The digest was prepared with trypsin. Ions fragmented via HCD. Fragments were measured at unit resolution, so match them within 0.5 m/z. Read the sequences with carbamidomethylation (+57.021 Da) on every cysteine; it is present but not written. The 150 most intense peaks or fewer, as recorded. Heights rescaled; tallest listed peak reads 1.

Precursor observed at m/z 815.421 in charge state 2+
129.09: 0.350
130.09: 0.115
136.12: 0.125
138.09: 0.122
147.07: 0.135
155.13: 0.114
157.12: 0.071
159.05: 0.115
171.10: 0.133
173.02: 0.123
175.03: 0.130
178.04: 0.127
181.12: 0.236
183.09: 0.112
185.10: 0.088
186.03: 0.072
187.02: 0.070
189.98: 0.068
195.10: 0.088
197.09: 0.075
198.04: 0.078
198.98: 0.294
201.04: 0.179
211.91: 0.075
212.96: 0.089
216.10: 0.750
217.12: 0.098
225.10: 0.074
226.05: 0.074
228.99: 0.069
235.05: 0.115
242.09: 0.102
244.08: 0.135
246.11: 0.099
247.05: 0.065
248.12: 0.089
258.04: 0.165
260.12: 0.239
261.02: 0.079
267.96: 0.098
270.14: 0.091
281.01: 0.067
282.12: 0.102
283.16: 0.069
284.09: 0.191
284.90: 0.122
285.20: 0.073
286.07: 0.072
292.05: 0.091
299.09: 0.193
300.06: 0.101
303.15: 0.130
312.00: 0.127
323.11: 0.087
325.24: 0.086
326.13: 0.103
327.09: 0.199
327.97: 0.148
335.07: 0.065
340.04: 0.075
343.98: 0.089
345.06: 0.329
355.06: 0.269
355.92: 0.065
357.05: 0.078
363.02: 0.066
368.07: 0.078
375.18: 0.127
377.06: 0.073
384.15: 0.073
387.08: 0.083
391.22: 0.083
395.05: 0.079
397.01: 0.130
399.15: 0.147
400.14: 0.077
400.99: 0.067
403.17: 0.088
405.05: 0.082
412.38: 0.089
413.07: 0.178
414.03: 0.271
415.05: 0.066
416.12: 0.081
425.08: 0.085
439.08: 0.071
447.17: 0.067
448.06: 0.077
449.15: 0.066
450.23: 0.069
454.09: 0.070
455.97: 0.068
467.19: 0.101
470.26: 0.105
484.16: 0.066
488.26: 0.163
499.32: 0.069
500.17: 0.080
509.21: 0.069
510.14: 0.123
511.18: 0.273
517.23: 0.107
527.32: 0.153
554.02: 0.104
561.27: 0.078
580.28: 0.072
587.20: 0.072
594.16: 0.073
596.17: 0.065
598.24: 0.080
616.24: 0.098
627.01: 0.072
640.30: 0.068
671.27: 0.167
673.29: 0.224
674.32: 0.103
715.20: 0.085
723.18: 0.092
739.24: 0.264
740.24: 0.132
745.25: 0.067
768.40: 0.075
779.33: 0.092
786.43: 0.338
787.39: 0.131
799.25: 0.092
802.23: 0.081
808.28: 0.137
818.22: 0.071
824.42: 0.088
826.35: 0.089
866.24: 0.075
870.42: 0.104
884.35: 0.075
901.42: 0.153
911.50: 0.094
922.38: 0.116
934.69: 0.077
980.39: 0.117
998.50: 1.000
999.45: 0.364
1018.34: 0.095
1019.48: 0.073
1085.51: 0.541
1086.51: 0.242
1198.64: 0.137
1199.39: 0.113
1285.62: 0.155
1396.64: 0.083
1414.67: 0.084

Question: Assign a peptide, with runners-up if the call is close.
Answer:
* SQESLSPDLGQLDLK, high, 99%

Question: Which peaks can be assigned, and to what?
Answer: y1-H2O at 129.09, y1 at 147.07, b2-H2O at 198.04, b2-NH3 at 198.98, b2 at 216.10, y2-H2O at 242.09, y2 at 260.12, b3-H2O at 327.09, b3 at 345.06, y3-H2O at 357.05, y3 at 375.18, b4-H2O at 414.03, y4-H2O at 470.26, y4 at 488.26, a5 at 517.23, y5-H2O at 598.24, y5 at 616.24, y6 at 673.29, y6 isotope at 674.32, y7-H2O at 768.40, y7 at 786.43, y7 isotope at 787.39, b8-H2O at 826.35, y8-NH3 at 884.35, y8 at 901.42, y9 at 998.50, y9 isotope at 999.45, y10 at 1085.51, y10 isotope at 1086.51, y11 at 1198.64, y12 at 1285.62, y13-H2O at 1396.64, y13 at 1414.67